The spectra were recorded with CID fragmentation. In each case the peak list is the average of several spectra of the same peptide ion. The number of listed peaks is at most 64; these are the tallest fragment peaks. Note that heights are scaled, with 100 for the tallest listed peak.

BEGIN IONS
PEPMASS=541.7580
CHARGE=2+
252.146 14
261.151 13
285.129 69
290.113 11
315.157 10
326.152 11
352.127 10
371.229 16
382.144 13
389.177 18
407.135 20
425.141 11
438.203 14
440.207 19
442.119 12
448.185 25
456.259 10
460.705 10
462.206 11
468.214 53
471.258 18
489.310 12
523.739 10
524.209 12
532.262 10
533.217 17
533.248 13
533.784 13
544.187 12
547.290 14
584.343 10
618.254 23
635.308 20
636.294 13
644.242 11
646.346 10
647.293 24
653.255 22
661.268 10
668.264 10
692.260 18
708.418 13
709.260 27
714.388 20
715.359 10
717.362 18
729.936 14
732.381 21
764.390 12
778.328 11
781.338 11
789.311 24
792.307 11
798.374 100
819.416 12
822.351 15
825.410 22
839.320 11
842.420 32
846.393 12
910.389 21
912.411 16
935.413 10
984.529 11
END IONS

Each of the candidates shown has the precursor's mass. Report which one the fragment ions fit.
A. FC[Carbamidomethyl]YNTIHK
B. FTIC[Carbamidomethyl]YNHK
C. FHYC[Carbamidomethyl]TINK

Which one? C, FHYC[Carbamidomethyl]TINK. The counts of b and y ions that match are 2 for A, 2 for B and 9 for C.

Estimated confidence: 99%
Ions assigned:
mz,ion
798.374,y6
285.129,b2
468.214,y7++
709.260,b5
448.185,b3
635.308,y5
407.135,internal-YC[Carbamidomethyl]T-H2O
822.351,b6
261.151,y2
533.248,p-NH3++
781.338,y6-NH3
425.141,internal-YC[Carbamidomethyl]T
935.413,y7